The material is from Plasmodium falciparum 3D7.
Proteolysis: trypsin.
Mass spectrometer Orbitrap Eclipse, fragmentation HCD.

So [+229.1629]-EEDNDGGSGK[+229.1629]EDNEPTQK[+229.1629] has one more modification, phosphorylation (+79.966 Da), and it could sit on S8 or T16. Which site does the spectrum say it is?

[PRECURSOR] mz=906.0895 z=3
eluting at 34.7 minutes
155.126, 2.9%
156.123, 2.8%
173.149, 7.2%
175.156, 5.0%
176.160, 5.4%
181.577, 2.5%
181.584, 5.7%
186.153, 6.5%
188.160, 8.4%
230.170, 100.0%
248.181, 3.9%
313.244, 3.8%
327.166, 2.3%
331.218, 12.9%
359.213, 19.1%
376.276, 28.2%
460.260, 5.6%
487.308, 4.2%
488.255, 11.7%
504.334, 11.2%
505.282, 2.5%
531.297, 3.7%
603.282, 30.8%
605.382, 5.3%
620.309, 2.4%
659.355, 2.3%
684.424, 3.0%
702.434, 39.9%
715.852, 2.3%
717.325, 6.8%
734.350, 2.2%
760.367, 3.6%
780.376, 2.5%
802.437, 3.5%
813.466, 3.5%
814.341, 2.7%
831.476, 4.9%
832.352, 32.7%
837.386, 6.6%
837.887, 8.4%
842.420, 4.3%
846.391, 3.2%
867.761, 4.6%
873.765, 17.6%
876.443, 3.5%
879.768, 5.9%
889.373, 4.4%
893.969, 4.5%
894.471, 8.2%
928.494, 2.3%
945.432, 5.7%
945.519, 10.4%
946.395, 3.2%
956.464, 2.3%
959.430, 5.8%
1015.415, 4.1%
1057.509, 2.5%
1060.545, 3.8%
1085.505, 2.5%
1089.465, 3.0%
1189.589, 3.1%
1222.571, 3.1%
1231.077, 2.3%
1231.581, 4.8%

Placement on S8 fits y3 at 605.382, y4 at 702.434 and y6 at 945.519; placement on T16 does not. The modification is located at S8, i.e. [+229.1629]-EEDNDGGS[+79.9663]GK[+229.1629]EDNEPTQK[+229.1629].

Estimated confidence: 99%
Ion assignments: [(230.170, "cleaved tag"), (702.434, "y4"), (832.352, "b5"), (603.282, "b3"), (376.276, "y1"), (359.213, "b1"), (331.218, "a1"), (488.255, "b2"), (504.334, "y2"), (945.519, "y6"), (837.887, "b12-H3PO4²⁺ iso1"), (894.471, "y13-H3PO4²⁺ iso1"), (717.325, "b4"), (837.386, "b12-H3PO4²⁺"), (460.260, "a2"), (605.382, "y3"), (831.476, "y5"), (893.969, "y13-H3PO4²⁺"), (889.373, "b6"), (487.308, "y2-NH3"), (1015.415, "b8-H3PO4"), (1060.545, "y7"), (813.466, "y5-H2O"), (802.437, "y10²⁺"), (946.395, "b7"), (1189.589, "y8"), (684.424, "y4-H2O"), (814.341, "b5-H2O"), (659.355, "internal GK[+229.1629]ED"), (327.166, "internal PTQ"), (928.494, "y6-NH3")]